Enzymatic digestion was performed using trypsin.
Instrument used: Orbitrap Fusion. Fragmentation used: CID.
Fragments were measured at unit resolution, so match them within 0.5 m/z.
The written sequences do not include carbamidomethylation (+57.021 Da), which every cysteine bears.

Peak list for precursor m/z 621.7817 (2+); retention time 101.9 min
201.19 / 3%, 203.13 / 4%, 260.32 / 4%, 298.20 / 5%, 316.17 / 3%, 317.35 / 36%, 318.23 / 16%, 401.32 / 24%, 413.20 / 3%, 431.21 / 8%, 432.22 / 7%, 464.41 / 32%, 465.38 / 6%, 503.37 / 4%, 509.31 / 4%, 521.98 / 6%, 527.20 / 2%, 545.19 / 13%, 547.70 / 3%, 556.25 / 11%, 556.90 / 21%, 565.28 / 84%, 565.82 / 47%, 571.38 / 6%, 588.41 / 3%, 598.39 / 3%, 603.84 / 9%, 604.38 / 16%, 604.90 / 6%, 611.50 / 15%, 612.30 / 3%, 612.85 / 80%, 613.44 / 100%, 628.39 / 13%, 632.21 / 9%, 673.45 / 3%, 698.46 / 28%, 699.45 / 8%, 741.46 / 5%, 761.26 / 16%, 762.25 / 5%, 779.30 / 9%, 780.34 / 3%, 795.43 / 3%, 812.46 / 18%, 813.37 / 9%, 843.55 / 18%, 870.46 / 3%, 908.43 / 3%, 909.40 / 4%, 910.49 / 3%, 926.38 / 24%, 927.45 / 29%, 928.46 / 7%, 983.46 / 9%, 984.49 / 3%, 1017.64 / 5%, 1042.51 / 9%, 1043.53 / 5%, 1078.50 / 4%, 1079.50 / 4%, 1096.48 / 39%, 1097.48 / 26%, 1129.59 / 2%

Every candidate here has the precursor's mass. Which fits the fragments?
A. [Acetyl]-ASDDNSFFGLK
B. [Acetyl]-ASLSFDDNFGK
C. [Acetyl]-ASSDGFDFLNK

A fits best. b and y ions matched to peaks: 20 for A, 8 for B and 7 for C.

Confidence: confident
Assignments: {"b2": 201.19, "y2": 260.32, "b3-H2O": 298.20, "b3": 316.17, "y3": 317.35, "b4-H2O": 413.20, "b4": 431.21, "y4 or y8++": 464.41, "b5-H2O": 527.20, "b5": 545.19, "y10-H2O++": 556.25, "y10++": 565.28, "y5": 611.50, "y5 isotope": 612.30, "p-H2O++": 612.85, "b6": 632.21, "y6": 698.46, "y6 isotope": 699.45, "b7-H2O": 761.26, "b7": 779.30, "b7 isotope": 780.34, "y7-NH3": 795.43, "y7": 812.46, "y7 isotope": 813.37, "b8-H2O": 908.43, "b8": 926.38, "y8": 927.45, "y8 isotope": 928.46, "b9": 983.46, "b9 isotope": 984.49, "y9": 1042.51, "y9 isotope": 1043.53, "b10-H2O": 1078.50, "b10": 1096.48, "b10 isotope": 1097.48, "y10": 1129.59}